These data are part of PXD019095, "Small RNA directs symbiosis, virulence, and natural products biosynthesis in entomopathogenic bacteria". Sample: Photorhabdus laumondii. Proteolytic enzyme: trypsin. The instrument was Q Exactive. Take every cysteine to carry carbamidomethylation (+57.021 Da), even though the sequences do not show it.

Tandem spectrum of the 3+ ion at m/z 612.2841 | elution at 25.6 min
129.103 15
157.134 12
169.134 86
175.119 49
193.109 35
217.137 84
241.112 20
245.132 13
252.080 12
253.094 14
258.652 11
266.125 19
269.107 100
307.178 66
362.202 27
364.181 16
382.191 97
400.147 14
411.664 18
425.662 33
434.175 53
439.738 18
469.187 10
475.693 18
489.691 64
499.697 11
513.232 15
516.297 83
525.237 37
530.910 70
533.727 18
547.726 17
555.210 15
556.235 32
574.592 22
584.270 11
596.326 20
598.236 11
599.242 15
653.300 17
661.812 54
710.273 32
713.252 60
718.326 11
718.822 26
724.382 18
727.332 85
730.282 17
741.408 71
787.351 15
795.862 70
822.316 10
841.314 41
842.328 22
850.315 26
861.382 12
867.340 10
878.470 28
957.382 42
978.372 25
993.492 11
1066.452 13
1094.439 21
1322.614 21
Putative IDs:
- IMHMAEEDHQPPMIR, probability 99%
Molecular formula: C77H123N23O23S3 | Theoretical neutral mass: 1833.8324 Da | Cleavages seen: 11 of 14 | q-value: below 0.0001 | Organism: Photorhabdus laumondii | Order taken from the database: P12-I14
Peaks accounted for: 175.119 [y1], 516.297 [y4], 258.652 [y4^2+], 307.178 [y5^2+], 741.408 [y6], 878.470 [y7], 439.738 [y7^2+], 993.492 [y8], 1322.614 [y11], 661.812 [y11^2+], 727.332 [y12^2+], 795.862 [y13^2+], 530.910 [y13^3+], 861.382 [y14^2+], 574.592 [y14^3+], 245.132 [b2], 382.191 [b3], 513.232 [b4], 584.270 [b5], 957.382 [b8], 1094.439 [b9], 547.726 [b9^2+], 596.326 [y5-NH3], 724.382 [y6-NH3], 653.300 [y11-NH3^2+], 718.326 [y12-H2O^2+], 718.822 [y12-NH3^2+], 787.351 [y13-NH3^2+], 364.181 [b3-H2O], 217.137 [a2], 1066.452 [a9], 241.112 [int(MH-CO)], 253.094 [int(DH)], 266.125 [int(HQ)], 269.107 [int(MH)], 400.147 [int(MHM)], 469.187 [int(HMAE)]